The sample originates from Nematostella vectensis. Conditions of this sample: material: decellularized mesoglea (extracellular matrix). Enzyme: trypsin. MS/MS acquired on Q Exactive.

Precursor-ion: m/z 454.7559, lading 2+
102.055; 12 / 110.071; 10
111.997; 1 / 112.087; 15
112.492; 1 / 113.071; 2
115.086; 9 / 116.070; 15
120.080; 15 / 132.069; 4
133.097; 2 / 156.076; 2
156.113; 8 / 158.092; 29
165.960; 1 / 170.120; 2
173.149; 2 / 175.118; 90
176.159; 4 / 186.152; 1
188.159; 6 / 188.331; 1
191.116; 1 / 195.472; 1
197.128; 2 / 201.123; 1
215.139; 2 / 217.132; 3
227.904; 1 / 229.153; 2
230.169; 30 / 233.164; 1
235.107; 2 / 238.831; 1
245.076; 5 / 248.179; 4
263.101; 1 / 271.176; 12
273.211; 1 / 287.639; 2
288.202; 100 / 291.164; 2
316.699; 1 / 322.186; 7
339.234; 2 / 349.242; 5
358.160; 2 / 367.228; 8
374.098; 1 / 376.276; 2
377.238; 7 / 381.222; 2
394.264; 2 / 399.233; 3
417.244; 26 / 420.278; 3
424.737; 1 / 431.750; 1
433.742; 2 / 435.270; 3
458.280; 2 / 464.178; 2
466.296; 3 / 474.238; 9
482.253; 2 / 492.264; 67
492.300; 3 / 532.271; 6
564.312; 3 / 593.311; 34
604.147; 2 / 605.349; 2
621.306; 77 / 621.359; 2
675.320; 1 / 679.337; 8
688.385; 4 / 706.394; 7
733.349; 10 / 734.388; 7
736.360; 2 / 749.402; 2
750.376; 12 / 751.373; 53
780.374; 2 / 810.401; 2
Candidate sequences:
  TLC(+57.02)VFIR | 80%
Measured neutral mass: 907.497 Da
Assigned peaks: 112.087 (immonium R-NH3), 120.080 (immonium F), 158.092 (y1-NH3), 175.118 (y1), 197.128 (b2-H2O), 215.139 (b2), 271.176 (y2-NH3), 288.202 (y2), 435.270 (y3), 474.238 (b4), 593.311 (a5), 621.306 (b5), 706.394 (a6), 734.388 (b6)